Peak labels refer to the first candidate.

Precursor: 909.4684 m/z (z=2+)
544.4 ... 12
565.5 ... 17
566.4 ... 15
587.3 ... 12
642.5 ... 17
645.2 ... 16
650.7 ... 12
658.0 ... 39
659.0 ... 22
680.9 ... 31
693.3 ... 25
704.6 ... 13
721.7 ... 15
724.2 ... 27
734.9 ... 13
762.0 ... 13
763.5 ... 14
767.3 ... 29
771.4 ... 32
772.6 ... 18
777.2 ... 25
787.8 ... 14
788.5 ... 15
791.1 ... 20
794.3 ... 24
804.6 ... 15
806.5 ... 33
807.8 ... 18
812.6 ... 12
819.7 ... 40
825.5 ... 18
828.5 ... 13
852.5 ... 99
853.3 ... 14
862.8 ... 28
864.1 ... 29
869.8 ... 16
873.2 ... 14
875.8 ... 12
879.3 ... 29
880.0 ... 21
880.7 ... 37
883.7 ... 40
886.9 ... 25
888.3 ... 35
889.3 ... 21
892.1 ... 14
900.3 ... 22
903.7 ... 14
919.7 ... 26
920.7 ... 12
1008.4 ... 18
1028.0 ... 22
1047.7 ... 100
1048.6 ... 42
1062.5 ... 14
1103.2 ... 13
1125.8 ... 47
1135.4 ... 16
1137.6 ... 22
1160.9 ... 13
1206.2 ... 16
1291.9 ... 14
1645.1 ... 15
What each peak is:
565.5: y4
693.3: y5
806.5: y6
919.7: y7
1047.7: y9
1160.9: y10
680.9: y12^2+
852.5: y16^2+
587.3: b6
771.4: b8
828.5: b9
1125.8: b12
788.5: y6-H2O
900.3: parent-H2O^2+
772.6: b8 iso1
920.7: y7 iso1
1048.6: y9 iso1
Ranking:
1. (+43.01)-AGDGNEAIGALIQNYIR - 90%
Calculated mass: 1816.9068 Da | Precursor error: +8.5 ppm | Backbone bonds with an ion: 10 of 16 | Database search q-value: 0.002 | Observed mass: 1816.922 Da | Residues the ladder does not order: G2-N5, N14-R17

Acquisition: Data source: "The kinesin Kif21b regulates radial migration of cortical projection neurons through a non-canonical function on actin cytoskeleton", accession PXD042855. In terms of species, the sample is from Mus musculus. Experimental condition: material: brain cortex; time: embryonic day 18. enzyme=trypsin. The fragmentation method was CID, and the measurements were made on Orbitrap Exploris 480. The fragment scans are low resolution (about ±0.5 m/z).